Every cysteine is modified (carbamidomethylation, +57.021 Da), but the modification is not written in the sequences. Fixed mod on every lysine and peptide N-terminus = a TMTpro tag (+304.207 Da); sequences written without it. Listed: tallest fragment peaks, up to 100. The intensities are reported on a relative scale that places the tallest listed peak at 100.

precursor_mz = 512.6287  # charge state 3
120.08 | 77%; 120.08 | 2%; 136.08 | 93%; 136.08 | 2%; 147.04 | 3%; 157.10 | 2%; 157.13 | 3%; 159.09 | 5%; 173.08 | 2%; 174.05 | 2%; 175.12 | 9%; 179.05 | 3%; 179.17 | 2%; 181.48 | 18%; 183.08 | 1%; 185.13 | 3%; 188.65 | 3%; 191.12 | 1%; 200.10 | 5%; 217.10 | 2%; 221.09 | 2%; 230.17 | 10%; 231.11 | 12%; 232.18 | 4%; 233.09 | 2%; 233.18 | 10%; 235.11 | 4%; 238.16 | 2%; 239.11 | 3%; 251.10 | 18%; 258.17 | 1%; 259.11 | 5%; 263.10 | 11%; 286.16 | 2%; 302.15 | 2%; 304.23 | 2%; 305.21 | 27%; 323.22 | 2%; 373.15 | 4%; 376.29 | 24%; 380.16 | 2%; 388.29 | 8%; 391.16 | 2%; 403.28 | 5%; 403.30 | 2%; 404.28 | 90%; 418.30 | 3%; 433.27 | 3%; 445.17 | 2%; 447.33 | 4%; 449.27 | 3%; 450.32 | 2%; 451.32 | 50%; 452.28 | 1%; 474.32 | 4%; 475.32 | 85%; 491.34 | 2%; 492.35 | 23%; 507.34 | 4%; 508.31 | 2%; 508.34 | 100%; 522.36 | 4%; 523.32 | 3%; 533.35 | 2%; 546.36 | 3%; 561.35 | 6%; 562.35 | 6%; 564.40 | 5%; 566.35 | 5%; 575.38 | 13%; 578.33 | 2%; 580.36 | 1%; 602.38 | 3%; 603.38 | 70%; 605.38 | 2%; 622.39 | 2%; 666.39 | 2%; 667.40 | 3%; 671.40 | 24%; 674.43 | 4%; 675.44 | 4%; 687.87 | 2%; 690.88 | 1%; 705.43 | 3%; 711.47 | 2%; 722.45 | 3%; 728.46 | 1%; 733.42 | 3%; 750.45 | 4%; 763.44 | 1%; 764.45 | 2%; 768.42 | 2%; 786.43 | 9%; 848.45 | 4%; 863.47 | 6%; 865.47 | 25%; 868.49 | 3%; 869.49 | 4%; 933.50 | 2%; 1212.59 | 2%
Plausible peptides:
- VAQFDYGK (secure, 99%)
Calculated monoisotopic mass: 1534.8641 Da; Explained intensity: 72%; Bond coverage: 7 of 7; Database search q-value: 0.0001; Measured neutral mass: 1534.864 Da; Order not fixed by the main ion series: none
Assignments: 120.08 imm F, 136.08 imm Y, 200.10 internal AQ, 221.09 internal YG, 235.11 internal FD-CO, 263.10 internal FD, 305.21 tag ion, 376.29 a1, 391.16 internal QFD, 404.28 b1, 447.33 a2, 451.32 y1, 475.32 b2, 508.34 y2, 575.38 a3, 603.38 b3, 671.40 y3, 722.45 a4, 733.42 b4-NH3, 750.45 b4, 768.42 y4-H2O, 786.43 y4, 848.45 b5-NH3, 865.47 b5, 933.50 y5

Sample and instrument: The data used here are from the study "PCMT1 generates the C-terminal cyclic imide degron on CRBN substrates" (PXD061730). Organisms in this study: Homo sapiens and Mus musculus. Sample conditions: run type: fraction series; material: hippocampus; tmt channels: wild type and Crbn knockout mice (4 each); fraction: 14. Digestion of the proteins employed trypsin. Instrument = Orbitrap Eclipse; fragmentation = HCD.